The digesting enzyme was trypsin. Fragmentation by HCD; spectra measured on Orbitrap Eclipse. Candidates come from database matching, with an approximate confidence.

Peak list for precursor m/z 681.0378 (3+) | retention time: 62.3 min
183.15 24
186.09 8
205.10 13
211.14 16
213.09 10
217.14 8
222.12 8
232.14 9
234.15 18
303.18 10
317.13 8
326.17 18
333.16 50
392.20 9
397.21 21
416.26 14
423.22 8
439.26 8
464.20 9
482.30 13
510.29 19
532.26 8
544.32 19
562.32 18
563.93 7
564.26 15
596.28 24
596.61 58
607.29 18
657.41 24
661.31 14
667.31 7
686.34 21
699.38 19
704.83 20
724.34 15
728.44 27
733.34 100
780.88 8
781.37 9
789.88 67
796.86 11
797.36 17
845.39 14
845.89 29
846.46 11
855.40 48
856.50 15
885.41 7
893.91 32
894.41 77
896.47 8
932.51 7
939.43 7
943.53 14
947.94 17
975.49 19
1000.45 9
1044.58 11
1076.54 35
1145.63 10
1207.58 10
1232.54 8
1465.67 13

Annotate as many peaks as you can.
232.14 -> y2, 303.18 -> y3, 416.26 -> y4, 544.32 -> y5, 657.41 -> y6, 728.44 -> y7, 856.50 -> y8, 943.53 -> y9, 1044.58 -> y10, 1145.63 -> y11, 686.34 -> b6, 392.20 -> b7^2, 896.47 -> b8

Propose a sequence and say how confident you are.
GEKELEPITTSQALQIAGR
Est. probability: 99%
Another precursor seems to contribute: FGQMLGSNMTEFHSQISK/3 at m/z 681.32, with 205.10 -> b2, 234.15 -> y2, 333.16 -> b3, 464.20 -> b4, 562.32 -> y5, 699.38 -> y6, 975.49 -> y8, 1076.54 -> y9, 1207.58 -> y10, 1465.67 -> y13